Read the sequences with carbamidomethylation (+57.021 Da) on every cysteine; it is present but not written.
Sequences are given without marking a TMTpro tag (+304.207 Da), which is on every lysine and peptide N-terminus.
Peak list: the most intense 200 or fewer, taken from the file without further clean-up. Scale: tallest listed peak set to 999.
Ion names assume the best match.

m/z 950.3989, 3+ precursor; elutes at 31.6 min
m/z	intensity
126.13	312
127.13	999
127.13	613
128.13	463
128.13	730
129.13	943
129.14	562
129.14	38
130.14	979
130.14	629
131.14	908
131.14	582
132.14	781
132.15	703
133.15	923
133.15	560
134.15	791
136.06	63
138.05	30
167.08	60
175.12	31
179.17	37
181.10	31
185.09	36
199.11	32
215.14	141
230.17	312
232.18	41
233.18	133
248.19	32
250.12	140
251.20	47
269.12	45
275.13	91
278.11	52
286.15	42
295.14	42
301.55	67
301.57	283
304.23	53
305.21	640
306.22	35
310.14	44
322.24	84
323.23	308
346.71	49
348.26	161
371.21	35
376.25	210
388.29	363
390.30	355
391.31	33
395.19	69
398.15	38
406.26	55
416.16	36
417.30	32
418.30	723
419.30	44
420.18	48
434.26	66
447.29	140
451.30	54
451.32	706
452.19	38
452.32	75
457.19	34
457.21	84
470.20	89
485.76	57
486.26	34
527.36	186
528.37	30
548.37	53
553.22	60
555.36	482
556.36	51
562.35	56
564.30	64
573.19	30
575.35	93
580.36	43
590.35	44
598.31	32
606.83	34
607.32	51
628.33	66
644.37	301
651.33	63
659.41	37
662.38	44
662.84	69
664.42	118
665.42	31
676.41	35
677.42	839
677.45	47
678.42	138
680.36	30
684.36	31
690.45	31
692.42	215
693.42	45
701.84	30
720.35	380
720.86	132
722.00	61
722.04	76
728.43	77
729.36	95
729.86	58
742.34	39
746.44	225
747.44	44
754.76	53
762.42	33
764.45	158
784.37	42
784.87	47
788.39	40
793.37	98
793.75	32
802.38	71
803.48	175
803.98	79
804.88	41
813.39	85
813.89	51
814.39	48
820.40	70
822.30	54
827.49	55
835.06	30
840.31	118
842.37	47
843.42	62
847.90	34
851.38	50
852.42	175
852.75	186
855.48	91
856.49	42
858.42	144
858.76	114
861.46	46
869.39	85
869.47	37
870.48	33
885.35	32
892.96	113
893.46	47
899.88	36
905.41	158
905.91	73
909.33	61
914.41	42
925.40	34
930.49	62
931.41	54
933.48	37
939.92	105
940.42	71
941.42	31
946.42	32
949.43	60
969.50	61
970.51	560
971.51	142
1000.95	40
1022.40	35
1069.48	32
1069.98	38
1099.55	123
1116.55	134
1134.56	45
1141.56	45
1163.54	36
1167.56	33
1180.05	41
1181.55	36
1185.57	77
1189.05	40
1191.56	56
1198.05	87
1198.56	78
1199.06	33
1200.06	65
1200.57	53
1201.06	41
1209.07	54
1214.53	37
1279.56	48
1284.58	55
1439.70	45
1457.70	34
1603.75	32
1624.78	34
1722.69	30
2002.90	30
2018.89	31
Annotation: 451.32 [y1]; 580.36 [y2]; 677.42 [y3]; 418.30 [b1]; 555.36 [b2]; 692.42 [b3]; 346.71 [b3 2+]; 855.48 [b4]; 970.51 [b5]; 485.76 [b5 2+]; 1099.55 [b6]; 628.33 [b7 2+]; 562.35 [y2-H2O]; 659.41 [y3-H2O]; 746.44 [y4-H3PO4]; 861.46 [y5-H3PO4]; 1214.53 [y8-H3PO4]; 662.84 [b8-H3PO4 2+]; 1439.70 [b9-H3PO4]; 720.35 [b9-H3PO4 2+]; 813.39 [b11-H3PO4 2+]; 390.30 [a1]; 527.36 [a2]; 664.42 [a3]; 827.49 [a4]; 275.13 [int. HH]; 286.15 [int. ER]; 416.16 [int. HYD]; 553.22 [int. HHYD]; 305.21 [tag ion]; 126.13 [reporter ion]; 127.13 [reporter ion]; 127.13 [reporter ion]; 128.13 [reporter ion]; 128.13 [reporter ion]; 129.13 [reporter ion]; 129.14 [reporter ion]; 129.14 [reporter ion]; 130.14 [reporter ion]; 130.14 [reporter ion]; 131.14 [reporter ion]; 131.14 [reporter ion]; 132.14 [reporter ion]; 132.15 [reporter ion]; 133.15 [reporter ion]; 133.15 [reporter ion]; 134.15 [reporter ion]; 306.22 [tag ion isotope]; 391.31 [a1 isotope]; 419.30 [b1 isotope]; 452.32 [y1 isotope]; 486.26 [b5 2+ isotope]; 528.37 [a2 isotope]; 556.36 [b2 isotope]; 665.42 [a3 isotope]; 678.42 [y3 isotope]; 693.42 [b3 isotope]; 720.86 [b9-H3PO4 2+ isotope]; 747.44 [y4-H3PO4 isotope]; 813.89 [b11-H3PO4 2+ isotope]; 814.39 [b11-H3PO4 2+ 2nd isotope]; 856.49 [b4 isotope]; 971.51 [b5 isotope]
Candidate sequences:
1. LHHYDERS[Phospho]DGES[Phospho]DS[Phospho]PEK 0.98
Modified residues: phosphorylation on S8, phosphorylation on S12 and phosphorylation on S14; Calculated mass: 2848.1641 Da; Mass error: +3.8 ppm; Matched intensity: 66%; Bond coverage: 10 of 16; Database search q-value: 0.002; Order not fixed by the main ion series: S8-S14

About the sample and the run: The analysed material came from Mus musculus. Experimental condition: material: brain. Proteins were proteolysed with trypsin. Peptides were fragmented with HCD and the spectra were recorded on Q Exactive HF.